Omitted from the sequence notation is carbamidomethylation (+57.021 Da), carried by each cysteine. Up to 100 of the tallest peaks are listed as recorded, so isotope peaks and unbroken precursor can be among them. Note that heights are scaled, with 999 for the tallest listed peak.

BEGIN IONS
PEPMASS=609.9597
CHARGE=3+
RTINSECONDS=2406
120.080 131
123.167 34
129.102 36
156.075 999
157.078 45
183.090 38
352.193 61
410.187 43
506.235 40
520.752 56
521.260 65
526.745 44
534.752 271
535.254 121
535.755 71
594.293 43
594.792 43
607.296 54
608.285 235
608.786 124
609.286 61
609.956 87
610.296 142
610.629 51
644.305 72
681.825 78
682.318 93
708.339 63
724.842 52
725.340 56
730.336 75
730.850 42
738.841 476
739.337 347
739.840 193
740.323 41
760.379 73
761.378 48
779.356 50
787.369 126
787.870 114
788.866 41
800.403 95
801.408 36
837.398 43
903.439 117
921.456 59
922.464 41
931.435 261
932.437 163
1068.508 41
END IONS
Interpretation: RPENFVGMHFFNPVH (prob. 99%)
Formula: C85H118N24O20S
Calculated mass: 1826.8675 Da
Precursor neutral mass: 1826.857 Da
Cleavage: one end was not made by the enzyme
Residues the ladder does not order: R1-F5, V6-G7
Fragment assignments: 156.075 y1; 738.841 b12^2; 739.337 b12^2 isotope; 534.752 b9^2; 931.435 b8; 608.285 b10^2; 739.840 b12^2 2nd isotope; 932.437 b8 isotope; 610.296 p^3 isotope; 120.080 imm. F; 787.369 b13^2; 608.786 b10^2 isotope; 535.254 b9^2 isotope; 903.439 a8; 787.870 b13^2 isotope; 800.403 b7; 609.956 p^3; 681.825 b11^2; 730.336 b12-NH3^2; 760.379 y6; 644.305 b5; 535.755 b9^2 2nd isotope; 609.286 b10^2 2nd isotope; 352.193 y3; 610.629 p^3 2nd isotope; 779.356 y13-NH3^2; 761.378 y6 isotope; 157.078 y1 isotope; 1068.508 b9; 506.235 y8-NH3^2; 801.408 b7 isotope

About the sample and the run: Protein digestion was performed with trypsin. The peptide ions were fragmented by HCD; the mass spectrometer was Orbitrap Exploris 480.